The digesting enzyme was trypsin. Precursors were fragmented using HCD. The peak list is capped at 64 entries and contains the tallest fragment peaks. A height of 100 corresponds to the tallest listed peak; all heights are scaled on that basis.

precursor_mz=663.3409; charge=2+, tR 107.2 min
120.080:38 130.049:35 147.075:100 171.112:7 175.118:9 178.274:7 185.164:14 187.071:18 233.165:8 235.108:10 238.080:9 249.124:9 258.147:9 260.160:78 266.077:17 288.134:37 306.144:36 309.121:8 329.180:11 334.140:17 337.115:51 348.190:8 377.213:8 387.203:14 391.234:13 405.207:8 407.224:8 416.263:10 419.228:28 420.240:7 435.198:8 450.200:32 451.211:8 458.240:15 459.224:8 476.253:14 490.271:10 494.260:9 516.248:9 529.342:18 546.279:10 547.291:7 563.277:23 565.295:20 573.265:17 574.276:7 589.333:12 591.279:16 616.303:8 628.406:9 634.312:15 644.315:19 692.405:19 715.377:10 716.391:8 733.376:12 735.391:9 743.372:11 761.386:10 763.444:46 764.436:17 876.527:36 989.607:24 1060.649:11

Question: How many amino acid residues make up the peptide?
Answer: Residue count: 13.

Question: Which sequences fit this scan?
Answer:
* GEFTGVAVASFLQ - 0.99

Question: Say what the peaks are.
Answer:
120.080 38 imm F
130.049 35 y1-NH3
147.075 100 y1
171.112 7 int VA
175.118 9 unknown
178.274 7 unknown
185.164 14 unknown
187.071 18 b2
233.165 8 unknown
235.108 10 int SF
238.080 9 unknown
249.124 9 int FT
258.147 9 unknown
260.160 78 y2
266.077 17 unknown
288.134 37 unknown
306.144 36 a3
309.121 8 unknown
329.180 11 int TGVA
334.140 17 b3
337.115 51 unknown
348.190 8 int SFL
377.213 8 unknown
387.203 14 unknown
391.234 13 unknown
405.207 8 unknown
407.224 8 y3
416.263 10 unknown
419.228 28 int ASFL
420.240 7 unknown
435.198 8 unknown
450.200 32 unknown
451.211 8 unknown
458.240 15 unknown
459.224 8 unknown
476.253 14 y4-H2O
490.271 10 unknown
494.260 9 y4
516.248 9 unknown
529.342 18 unknown
546.279 10 unknown
547.291 7 y5-H2O
563.277 23 a6
565.295 20 y5
573.265 17 b6-H2O
574.276 7 unknown
589.333 12 unknown
591.279 16 b6
616.303 8 unknown
628.406 9 unknown
634.312 15 unknown
644.315 19 b7-H2O
692.405 19 unknown
715.377 10 unknown
716.391 8 unknown
733.376 12 unknown
735.391 9 y7
743.372 11 b8-H2O
761.386 10 b8
763.444 46 unknown
764.436 17 unknown
876.527 36 unknown
989.607 24 unknown
1060.649 11 unknown

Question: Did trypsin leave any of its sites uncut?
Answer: Zero.

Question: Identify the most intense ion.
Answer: It is y1 at m/z 147.075: the last residue (Q), charge 1+.

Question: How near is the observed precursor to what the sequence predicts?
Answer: Calc. m/z 663.3404, error +0.7 ppm.